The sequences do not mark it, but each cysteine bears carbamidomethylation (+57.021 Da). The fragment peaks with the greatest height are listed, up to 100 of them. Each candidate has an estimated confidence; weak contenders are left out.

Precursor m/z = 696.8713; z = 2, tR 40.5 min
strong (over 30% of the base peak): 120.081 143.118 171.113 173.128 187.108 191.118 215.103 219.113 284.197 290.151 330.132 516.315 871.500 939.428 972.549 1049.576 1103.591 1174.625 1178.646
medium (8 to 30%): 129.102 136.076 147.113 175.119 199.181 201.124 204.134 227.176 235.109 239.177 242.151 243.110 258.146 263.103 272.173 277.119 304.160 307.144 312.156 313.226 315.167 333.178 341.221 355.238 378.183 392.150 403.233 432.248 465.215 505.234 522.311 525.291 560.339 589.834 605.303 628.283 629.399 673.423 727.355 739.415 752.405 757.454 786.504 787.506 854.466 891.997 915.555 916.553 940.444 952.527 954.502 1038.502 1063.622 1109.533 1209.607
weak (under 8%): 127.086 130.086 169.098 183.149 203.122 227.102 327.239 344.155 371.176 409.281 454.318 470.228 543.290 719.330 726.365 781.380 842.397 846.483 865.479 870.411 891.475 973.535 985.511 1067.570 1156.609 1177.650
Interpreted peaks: Imm-F at 120.081; y1 at 175.119; a2 at 191.118; b2 at 219.113; b3 at 290.151; y2 at 304.160; int TNQ at 344.155; y3 at 403.233; y4 at 516.315; y9-H2O²⁺ at 543.290; y5 at 629.399; y6 at 757.454; y7 at 871.500; y8 at 972.549; y9 at 1103.591; y10-H2O at 1156.609; y10 at 1174.625
ID: AFAMTNQILVER
Posterior probability: 0.99
Monoisotopic mass: 1391.7231 Da | Mass error: +3.5 ppm | Share of listed intensity explained: 30% | Protein: Carbamoyl-phosphate synthase [ammonia], mitochondrial (Cps1, Q8C196) | Position in protein: 613-624 | Neutral mass: 1391.728 Da | Order not fixed by the main ion series: A1-F2
Apparently also in the isolation window: AVLLLQNQCPSITEHIPR/3 at m/z 697.05, with b2 at 171.113; y2 at 272.173; b3 at 284.197; y6 at 752.405; y8 at 952.527; y9 at 1049.576; y10 at 1209.607

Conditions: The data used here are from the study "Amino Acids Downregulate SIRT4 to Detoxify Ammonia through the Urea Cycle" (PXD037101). Biological source: Mus musculus. Protein cleavage by trypsin. Fragmentation: HCD; instrument: Orbitrap Fusion Lumos.